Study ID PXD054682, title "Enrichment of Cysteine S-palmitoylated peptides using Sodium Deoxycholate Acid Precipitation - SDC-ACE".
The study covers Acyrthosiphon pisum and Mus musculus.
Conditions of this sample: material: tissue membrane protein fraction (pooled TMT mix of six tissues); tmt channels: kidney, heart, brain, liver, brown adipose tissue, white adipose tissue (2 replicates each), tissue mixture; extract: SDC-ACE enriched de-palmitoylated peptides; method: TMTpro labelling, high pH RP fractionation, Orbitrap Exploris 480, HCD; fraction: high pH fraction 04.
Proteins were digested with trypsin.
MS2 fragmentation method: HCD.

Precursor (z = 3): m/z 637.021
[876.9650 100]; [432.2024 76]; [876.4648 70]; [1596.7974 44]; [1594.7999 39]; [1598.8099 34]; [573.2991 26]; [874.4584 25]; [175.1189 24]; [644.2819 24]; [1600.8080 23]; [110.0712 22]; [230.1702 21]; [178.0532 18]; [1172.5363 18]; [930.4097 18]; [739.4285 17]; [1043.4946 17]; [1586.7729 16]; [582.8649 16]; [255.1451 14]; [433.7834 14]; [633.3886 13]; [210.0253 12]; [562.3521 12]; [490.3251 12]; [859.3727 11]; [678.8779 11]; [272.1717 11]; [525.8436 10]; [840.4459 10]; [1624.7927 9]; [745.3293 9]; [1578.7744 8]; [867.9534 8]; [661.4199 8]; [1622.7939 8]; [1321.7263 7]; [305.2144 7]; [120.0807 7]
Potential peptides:
1. [TMTpro]-K[TMTpro]ELANTPDC[Carbamidomethyl]PR, very strong, 99%
Mods: a TMTpro tag on the N-terminus, a TMTpro tag on K1 and carbamidomethylation on C9
Explained intensity: 36%
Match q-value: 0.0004
From protein: Phosphatidylinositol transfer protein beta isoform (Pitpnb, P53811)
Residues: 179-189
Protein's organism: Mus musculus
Residues whose order the peaks leave open: P7-D8
Annotated peaks:
mz,ion
175.1189,y(1)
272.1717,y(2)
432.2024,y(3)
644.2819,y(5)
745.3293,y(6)
859.3727,y(7)
930.4097,y(8)
1043.4946,y(9)
1172.5363,y(10)
433.7834,b(2)(2+)
490.3251,b(3)(2+)
525.8436,b(4)(2+)
582.8649,b(5)(2+)
633.3886,b(6)(2+)
739.4285,b(8)(2+)
255.1451,y(2)-NH3
305.2144,intact tag